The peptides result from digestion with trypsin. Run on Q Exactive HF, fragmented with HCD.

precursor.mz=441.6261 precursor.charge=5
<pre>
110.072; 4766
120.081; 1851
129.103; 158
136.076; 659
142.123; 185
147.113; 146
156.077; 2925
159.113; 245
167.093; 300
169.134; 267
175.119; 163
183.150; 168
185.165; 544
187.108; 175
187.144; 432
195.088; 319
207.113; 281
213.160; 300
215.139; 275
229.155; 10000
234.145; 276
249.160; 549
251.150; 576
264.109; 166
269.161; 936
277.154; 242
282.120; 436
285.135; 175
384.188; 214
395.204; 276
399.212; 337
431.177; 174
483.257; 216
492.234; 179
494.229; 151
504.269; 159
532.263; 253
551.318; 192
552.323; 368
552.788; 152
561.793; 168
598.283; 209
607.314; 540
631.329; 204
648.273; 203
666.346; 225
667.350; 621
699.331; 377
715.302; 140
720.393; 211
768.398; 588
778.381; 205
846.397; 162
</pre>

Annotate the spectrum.
110.07  imm. H
120.08  imm. F
156.08  y1
159.11  a2
187.11  b2
251.15  y2-H2O
264.11  int SGH-H2O
269.16  y2
282.12  int SGH
384.19  y3
395.20  int SGHL
431.18  int TDVD
483.26  y4
492.23  y8++
552.79  b11-H2O++
561.79  b11++
598.28  y5
631.33  b6
699.33  y6
778.38  y14-H2O++
846.40  y7

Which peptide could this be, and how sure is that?
VSGHLHVGHTPVHFTDVDLH - 99%

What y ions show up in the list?
y1, y2, y3, y4, y5, y6, y7 and y8.